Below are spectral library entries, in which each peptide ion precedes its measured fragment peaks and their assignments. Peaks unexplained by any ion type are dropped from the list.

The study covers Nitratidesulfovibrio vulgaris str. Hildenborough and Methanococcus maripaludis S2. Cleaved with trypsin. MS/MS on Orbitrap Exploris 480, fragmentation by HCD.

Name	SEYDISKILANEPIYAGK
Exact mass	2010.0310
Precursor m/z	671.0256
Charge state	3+
m/e | rel. int. | Annotation
---: | ---: | ---:
102.055 | 24 | immonium E
129.103 | 100 | y1-H2O
136.076 | 59 | immonium Y
147.114 | 21 | y1
189.088 | 96 | a2
204.135 | 19 | y2
217.083 | 79 | b2
275.173 | 20 | y3
438.237 | 38 | y4
648.376 | 94 | y6
702.403 | 29 | y13(2+)
816.463 | 21 | y15(2+)
891.462 | 34 | y8
897.993 | 38 | y16(2+)
936.477 | 22 | b8
962.497 | 59 | y9
1075.582 | 47 | y10
1188.669 | 22 | y11
Conf.: confident, 99%

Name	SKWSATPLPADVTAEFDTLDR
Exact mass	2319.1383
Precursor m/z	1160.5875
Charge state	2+
m/e | rel. int. | Annotation
---: | ---: | ---:
120.081 | 21 | immonium F
159.093 | 17 | immonium W
175.120 | 47 | y1
216.136 | 33 | b2
402.216 | 26 | b3
446.206 | 15 | internal WSAT
489.248 | 15 | b4
504.280 | 38 | y4
542.280 | 10 | b5-H2O
560.288 | 26 | b5
633.339 | 19 | a6
643.322 | 54 | b6-H2O
661.333 | 68 | b6
766.375 | 13 | y6
853.451 | 15 | b8-H2O
871.472 | 29 | b8
966.468 | 10 | y8
1152.084 | 57 | parent-NH3(2+)
1166.569 | 20 | y10
1167.573 | 27 | y10 M+1
1281.601 | 10 | y11
1449.700 | 65 | y13
1450.699 | 100 | y13 M+1
1659.844 | 66 | y15
1760.884 | 13 | y16
1761.898 | 25 | y16 M+1
Conf.: confident, 99%

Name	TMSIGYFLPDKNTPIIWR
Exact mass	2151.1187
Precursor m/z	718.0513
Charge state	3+
m/e | rel. int. | Annotation
---: | ---: | ---:
104.053 | 10 | immonium M
120.081 | 26 | immonium F
136.076 | 16 | immonium Y
143.119 | 18 | internal IG-CO
171.114 | 8 | internal IG
173.129 | 16 | internal SI-CO
175.120 | 14 | y1
201.125 | 10 | internal SI
205.102 | 93 | a2
233.097 | 41 | b2
258.146 | 8 | internal SIG
302.118 | 23 | b3-H2O
320.129 | 22 | b3
341.182 | 8 | internal PDK
361.201 | 7 | y2
368.163 | 29 | internal GYF
421.211 | 6 | internal SIGY
474.287 | 6 | y3
481.246 | 8 | internal IGYF
514.312 | 6 | y8(2+)
611.342 | 5 | y10-H2O(2+)
611.843 | 6 | y10-NH3(2+)
620.350 | 44 | y10(2+)
676.892 | 20 | y11(2+)
684.424 | 38 | y5
750.427 | 11 | y12(2+)
785.468 | 12 | y6
831.961 | 11 | y13(2+)
851.468 | 5 | y14-H2O(2+)
860.471 | 52 | y14(2+)
899.516 | 19 | y7
917.010 | 18 | y15(2+)
951.517 | 5 | y16-H2O(2+)
960.528 | 77 | y16(2+)
1027.606 | 13 | y8
1142.641 | 8 | y9
1239.692 | 100 | y10
1352.769 | 10 | y11
Conf.: confident, 99%